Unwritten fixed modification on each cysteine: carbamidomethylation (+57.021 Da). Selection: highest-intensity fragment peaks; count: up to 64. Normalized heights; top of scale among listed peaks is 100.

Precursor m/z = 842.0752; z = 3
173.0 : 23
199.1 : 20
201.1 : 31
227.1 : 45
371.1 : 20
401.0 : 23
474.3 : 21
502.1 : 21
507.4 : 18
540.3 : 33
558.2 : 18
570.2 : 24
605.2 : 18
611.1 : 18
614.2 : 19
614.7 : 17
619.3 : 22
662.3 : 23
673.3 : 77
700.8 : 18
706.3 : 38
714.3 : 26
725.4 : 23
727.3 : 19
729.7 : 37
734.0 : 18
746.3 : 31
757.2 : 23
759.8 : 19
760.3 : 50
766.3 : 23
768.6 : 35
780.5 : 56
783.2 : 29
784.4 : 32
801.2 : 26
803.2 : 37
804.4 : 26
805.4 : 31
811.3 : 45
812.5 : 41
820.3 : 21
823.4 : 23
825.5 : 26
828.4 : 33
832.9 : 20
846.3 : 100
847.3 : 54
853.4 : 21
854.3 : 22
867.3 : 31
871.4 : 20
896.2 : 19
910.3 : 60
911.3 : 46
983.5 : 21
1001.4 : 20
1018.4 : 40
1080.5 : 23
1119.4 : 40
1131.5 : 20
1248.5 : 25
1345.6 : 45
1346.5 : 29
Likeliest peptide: IDKDNQSISITDNGIGM(ox)TTDEIK, probable
Modifications: oxidation on M17
Precursor error: +1.1 ppm
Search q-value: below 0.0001
Source protein: ATP-binding region, ATPase-like (Tery_4127, Q10X89)
Location: 69-91
Species: Trichodesmium erythraeum
Peak identities:
173.0 : 23 ?
199.1 : 20 ?
201.1 : 31 a2
227.1 : 45 ?
371.1 : 20 y3-H2O
401.0 : 23 b7^2
474.3 : 21 ?
502.1 : 21 ?
507.4 : 18 ?
540.3 : 33 ?
558.2 : 18 a5 or b10^2
570.2 : 24 ?
605.2 : 18 y5
611.1 : 18 ?
614.2 : 19 ?
614.7 : 17 ?
619.3 : 22 ?
662.3 : 23 ?
673.3 : 77 ?
700.8 : 18 ?
706.3 : 38 y6
714.3 : 26 b6
725.4 : 23 ?
727.3 : 19 ?
729.7 : 37 ?
734.0 : 18 ?
746.3 : 31 ?
757.2 : 23 ?
759.8 : 19 ?
760.3 : 50 ?
766.3 : 23 y21^3
768.6 : 35 ?
780.5 : 56 ?
783.2 : 29 ?
784.4 : 32 b7-NH3
801.2 : 26 b7
803.2 : 37 ?
804.4 : 26 ?
805.4 : 31 ?
811.3 : 45 ?
812.5 : 41 ?
820.3 : 21 ?
823.4 : 23 ?
825.5 : 26 ?
828.4 : 33 ?
832.9 : 20 ?
846.3 : 100 ?
847.3 : 54 ?
853.4 : 21 y7
854.3 : 22 ?
867.3 : 31 ?
871.4 : 20 ?
896.2 : 19 ?
910.3 : 60 y8 or b17^2
911.3 : 46 ?
983.5 : 21 b9-H2O
1001.4 : 20 b9
1018.4 : 40 ?
1080.5 : 23 y10
1119.4 : 40 ?
1131.5 : 20 ?
1248.5 : 25 ?
1345.6 : 45 ?
1346.5 : 29 ?

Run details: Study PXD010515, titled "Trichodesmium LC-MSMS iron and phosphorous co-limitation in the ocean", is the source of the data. Origin (species): Trichodesmium erythraeum IMS101. Recorded for this sample: strain: IMS101. Enzyme used for proteolysis: trypsin. The mass spectrometer was Orbitrap Fusion. Expect fragment mass errors of up to 0.5 m/z.